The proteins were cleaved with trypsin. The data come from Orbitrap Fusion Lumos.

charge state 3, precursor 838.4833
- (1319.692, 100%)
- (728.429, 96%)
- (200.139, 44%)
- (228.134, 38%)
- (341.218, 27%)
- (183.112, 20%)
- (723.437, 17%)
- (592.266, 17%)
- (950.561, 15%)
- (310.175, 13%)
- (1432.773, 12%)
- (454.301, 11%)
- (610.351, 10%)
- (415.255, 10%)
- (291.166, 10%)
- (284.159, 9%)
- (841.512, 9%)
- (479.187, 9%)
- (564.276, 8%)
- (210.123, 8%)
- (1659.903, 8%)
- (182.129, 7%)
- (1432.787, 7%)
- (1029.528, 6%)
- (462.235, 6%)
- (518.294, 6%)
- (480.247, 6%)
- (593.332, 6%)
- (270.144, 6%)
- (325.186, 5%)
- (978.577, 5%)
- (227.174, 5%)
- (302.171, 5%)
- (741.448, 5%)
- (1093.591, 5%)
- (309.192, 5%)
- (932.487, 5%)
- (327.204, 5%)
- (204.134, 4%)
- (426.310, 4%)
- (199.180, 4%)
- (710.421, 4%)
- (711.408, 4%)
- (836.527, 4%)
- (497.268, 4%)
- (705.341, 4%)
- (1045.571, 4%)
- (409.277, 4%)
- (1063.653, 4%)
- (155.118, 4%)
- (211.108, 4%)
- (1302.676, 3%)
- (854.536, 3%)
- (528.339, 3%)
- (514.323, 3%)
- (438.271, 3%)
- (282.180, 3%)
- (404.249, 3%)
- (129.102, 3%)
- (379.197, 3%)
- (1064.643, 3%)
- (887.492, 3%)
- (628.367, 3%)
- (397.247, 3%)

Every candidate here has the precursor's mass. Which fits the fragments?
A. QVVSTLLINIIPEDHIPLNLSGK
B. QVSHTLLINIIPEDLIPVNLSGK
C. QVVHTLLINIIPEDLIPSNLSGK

A

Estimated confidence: very strong, 99%
Fragment assignments: 1319.692 is y12; 728.429 is y7; 200.139 is a2; 228.134 is b2; 341.218 is int LIN; 723.437 is b7-18; 950.561 is b9-18; 310.175 is b3-17; 1432.773 is y13; 454.301 is int LLIN; 610.351 is b6-18; 415.255 is int STLL; 291.166 is y3; 284.159 is int STL-18; 841.512 is y8; 479.187 is int PEDH; 210.123 is b2-18; 1659.903 is y15; 518.294 is y5; 325.186 is int PLN; 978.577 is y9; 227.174 is int LL; 302.171 is int STL; 741.448 is b7; 1093.591 is y10; 309.192 is b3-18; 327.204 is b3; 204.134 is y2; 199.180 is int LL-28; 710.421 is y7-18; 711.408 is y7-17; 836.527 is b8-18; 497.268 is b5-18; 1063.653 is b10-18; 211.108 is b2-17; 1302.676 is y12-17; 854.536 is b8; 438.271 is int NIIP; 404.249 is y4; 129.102 is y1-18; 1064.643 is b10-17; 628.367 is b6